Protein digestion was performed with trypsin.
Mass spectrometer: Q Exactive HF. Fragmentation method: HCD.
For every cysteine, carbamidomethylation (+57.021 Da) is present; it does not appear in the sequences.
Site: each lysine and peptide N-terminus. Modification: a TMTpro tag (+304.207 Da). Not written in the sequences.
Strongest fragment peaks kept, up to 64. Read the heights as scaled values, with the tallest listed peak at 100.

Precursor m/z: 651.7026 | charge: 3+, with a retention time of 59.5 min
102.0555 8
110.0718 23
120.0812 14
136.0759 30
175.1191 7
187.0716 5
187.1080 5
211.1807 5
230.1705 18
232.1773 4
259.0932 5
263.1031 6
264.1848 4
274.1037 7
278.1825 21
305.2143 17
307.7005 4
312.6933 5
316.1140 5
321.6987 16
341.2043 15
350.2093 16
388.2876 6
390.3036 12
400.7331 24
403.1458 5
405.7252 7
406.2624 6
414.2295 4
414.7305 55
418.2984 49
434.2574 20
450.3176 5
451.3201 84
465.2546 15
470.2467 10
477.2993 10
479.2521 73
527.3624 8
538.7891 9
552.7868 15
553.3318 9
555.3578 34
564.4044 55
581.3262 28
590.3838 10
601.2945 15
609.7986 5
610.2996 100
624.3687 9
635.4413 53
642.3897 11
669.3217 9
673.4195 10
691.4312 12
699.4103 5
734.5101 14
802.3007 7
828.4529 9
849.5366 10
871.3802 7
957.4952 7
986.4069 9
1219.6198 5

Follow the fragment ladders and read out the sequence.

Since the precursor at m/z 651.7026 has charge 3+, its neutral mass is 1952.086 Da.

From a start of water plus a proton (19.018), the y ions read from the C-terminal end:
y1 451.3201: +432.3023 = K(+304.21)
y2 564.4044: +113.0843 = L/I
y3 635.4413: +71.0369 = A
y4 734.5101: +99.0688 = V
y5 849.5366: +115.0265 = D
MH+ minus the last y ion: 1103.56 = an unassigned stretch

b series read N-terminus first; origin at a proton (1.007):
b1 418.2984: +417.2911 = L/I with the terminal +304.21
b2 555.3578: +137.0594 = H
b3 642.3897: +87.0319 = S
b4 699.4103: +57.0206 = G
b5 828.4529: +129.0426 = E
b6 957.4952: +129.0423 = E

Given the precursor mass, the b ion at 957.4952 and the y ion at 849.5366 break bonds that are 147.07 apart: F

Record: peptide IHSGEEFDVALK, matched; mass 1952.086 Da, calculated. Telling L from I takes more than these masses.

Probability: 99%
Marked peaks: 102.0555: E immonium, 110.0718: H immonium, 120.0812: F immonium, 187.0716: internal GE, 259.0932: internal EE, 263.1031: internal FD, 274.1037: internal SGE, 278.1825: b2^2, 305.2143: tag ion, 312.6933: b3-H2O^2, 316.1140: internal GEE, 321.6987: b3^2, 341.2043: b4-H2O^2, 350.2093: b4^2, 390.3036: a1, 403.1458: internal SGEE, 405.7252: b5-H2O^2, 414.7305: b5^2, 418.2984: b1, 451.3201: y1, 470.2467: b6-H2O^2, 479.2521: b6^2, 527.3624: a2, 552.7868: b7^2, 555.3578: b2, 564.4044: y2, 601.2945: b8-H2O^2, 610.2996: b8^2, 635.4413: y3, 642.3897: b3, 699.4103: b4, 734.5101: y4, 828.4529: b5, 849.5366: y5, 957.4952: b6